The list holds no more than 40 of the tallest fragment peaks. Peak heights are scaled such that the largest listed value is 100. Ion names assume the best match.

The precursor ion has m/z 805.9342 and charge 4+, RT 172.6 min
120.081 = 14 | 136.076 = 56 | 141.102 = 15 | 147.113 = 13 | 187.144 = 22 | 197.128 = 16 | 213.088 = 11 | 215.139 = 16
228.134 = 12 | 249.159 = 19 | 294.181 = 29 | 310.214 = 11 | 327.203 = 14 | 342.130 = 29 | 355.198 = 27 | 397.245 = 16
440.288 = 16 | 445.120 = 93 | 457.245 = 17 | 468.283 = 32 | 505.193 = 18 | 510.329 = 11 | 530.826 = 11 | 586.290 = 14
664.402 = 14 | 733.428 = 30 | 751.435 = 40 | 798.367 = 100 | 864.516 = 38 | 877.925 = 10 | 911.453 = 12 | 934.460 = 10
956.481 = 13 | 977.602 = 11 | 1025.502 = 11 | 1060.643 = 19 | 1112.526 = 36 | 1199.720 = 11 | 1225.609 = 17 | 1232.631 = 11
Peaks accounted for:
798.367	y6+
136.076	imm(Y)
751.435	b8+
864.516	b9+
1112.526	y9+
468.283	b5+
733.428	b8-H2O+
342.130	internal PDE
294.181	y2+
355.198	b4+
187.144	internal LT-CO
1060.643	b11-H2O+
505.193	internal PDEY
1225.609	y10+
457.245	y3+
397.245	internal LPVS
197.128	internal PV
215.139	internal LT
440.288	a5+
664.402	b7+
120.081	imm(F)
586.290	y4+
327.203	a4+
147.113	y1+
228.134	internal NI
911.453	y7+
310.214	internal LPV
1025.502	y8+
977.602	b10+
510.329	internal PVSLL
213.088	internal PD
Possible identities:
#1 LPSGLPVSLLTLYLDNNK[+57.0215]ISNIPDEYFK: 0.70
#2 anything else: 0.30
Precursor neutral mass: 3219.708 Da

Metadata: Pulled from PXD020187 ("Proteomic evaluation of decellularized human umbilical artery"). The specimen is from Homo sapiens. The sample: material: umbilical artery; treatment: decellularized (CHAPS then SDS detergent). Digestion was done with trypsin. Mass spectrometer: LTQ. Fragmentation method: HCD.